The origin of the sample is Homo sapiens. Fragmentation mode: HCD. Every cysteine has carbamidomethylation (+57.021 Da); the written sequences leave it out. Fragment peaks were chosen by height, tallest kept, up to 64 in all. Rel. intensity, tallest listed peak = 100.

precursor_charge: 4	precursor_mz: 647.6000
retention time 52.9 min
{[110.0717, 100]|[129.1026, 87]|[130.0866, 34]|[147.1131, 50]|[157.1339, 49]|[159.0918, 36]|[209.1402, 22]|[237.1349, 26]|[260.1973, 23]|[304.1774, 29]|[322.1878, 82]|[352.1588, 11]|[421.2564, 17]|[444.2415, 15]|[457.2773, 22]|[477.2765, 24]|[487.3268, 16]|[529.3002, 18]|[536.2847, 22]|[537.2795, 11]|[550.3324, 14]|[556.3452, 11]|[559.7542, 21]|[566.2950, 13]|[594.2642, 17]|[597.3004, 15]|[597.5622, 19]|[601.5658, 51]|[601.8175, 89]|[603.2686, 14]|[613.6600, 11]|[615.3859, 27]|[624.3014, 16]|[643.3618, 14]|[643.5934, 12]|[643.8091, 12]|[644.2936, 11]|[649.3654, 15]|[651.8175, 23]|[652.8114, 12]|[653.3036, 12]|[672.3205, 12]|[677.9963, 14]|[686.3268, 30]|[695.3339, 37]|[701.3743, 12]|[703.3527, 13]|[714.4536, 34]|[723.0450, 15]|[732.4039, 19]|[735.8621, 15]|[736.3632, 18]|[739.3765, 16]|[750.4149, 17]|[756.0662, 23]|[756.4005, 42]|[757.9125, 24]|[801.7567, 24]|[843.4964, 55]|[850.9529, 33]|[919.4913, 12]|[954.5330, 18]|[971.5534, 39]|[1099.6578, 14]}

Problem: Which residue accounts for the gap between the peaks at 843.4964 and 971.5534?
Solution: A residue mass of 128.0586, that of glutamine (Q), matches the observed gap of 128.0570.

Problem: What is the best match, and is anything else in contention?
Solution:
#1 ALHVDITHWNDSVKQEVQNLIK - near certain

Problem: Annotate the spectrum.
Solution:
- 110.0717: imm. H
- 129.1026: y1-H2O
- 130.0866: y1-NH3
- 147.1131: y1
- 157.1339: a2
- 159.0918: imm. W
- 209.1402: int(HV-CO)
- 237.1349: int(HV)
- 260.1973: y2
- 304.1774: b3-H2O
- 322.1878: b3
- 421.2564: b4
- 444.2415: b8(2+)
- 477.2765: y8-H2O(2+)
- 487.3268: y4
- 536.2847: b5
- 537.2795: b9(2+)
- 550.3324: y9(2+)
- 601.5658: y20(4+)
- 601.8175: y20(4+) isotope
- 615.3859: y5
- 649.3654: b6
- 651.8175: b11(2+)
- 686.3268: b12-H2O(2+)
- 695.3339: b12(2+)
- 714.4536: y6
- 723.0450: y18(3+)
- 732.4039: b7-H2O
- 735.8621: b13-H2O(2+)
- 736.3632: b13-H2O(2+) isotope
- 750.4149: b7
- 756.0662: y19(3+)
- 756.4005: y19(3+) isotope
- 757.9125: y13(2+)
- 801.7567: y20(3+)
- 843.4964: y7
- 850.9529: y14(2+)
- 919.4913: y15(2+)
- 954.5330: y8-NH3
- 971.5534: y8
- 1099.6578: y9